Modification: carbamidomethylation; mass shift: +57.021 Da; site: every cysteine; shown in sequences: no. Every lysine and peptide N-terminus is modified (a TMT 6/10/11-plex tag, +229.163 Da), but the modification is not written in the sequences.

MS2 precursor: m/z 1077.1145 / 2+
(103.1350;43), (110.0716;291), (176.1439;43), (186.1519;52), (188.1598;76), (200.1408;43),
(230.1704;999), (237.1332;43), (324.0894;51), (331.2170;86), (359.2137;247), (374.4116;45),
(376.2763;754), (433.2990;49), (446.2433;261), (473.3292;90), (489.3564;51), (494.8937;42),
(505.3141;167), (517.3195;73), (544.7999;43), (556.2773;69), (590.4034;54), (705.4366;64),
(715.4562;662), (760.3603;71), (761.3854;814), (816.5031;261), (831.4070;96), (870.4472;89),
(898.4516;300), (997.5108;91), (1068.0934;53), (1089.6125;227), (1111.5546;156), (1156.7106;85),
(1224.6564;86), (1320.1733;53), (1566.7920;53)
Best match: ESVTDHVNLITPLEK
P(correct): 99%
Chemical formula: C90[13C]8H163N21[15N]2O30
Matched intensity: 82%
Backbone bonds with an ion: 11 of 14
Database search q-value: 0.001
Protein: Serum amyloid P-component (APCS, P02743)
Location: 33-47
Precursor neutral mass: 2152.214 Da
Stretches of unproven order: V3-D5, P12-L13
Labelled peaks:
mz,ion
110.0716,immonium H
230.1704,whole tag
237.1332,int(HV)
331.2170,a1
359.2137,b1
376.2763,y1
446.2433,b2
505.3141,y2
517.3195,a3
556.2773,b8++
715.4562,y4
761.3854,b5
816.5031,y5
870.4472,a6
898.4516,b6
997.5108,b7
1068.0934,precursor-H2O++
1111.5546,b8
1156.7106,y8
1224.6564,b9

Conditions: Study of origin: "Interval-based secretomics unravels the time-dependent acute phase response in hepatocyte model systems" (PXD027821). The sample was taken from Homo sapiens. The sample: material: secretome (cell culture supernatant). Digestion was done with trypsin. Mass spectrometer: Q Exactive.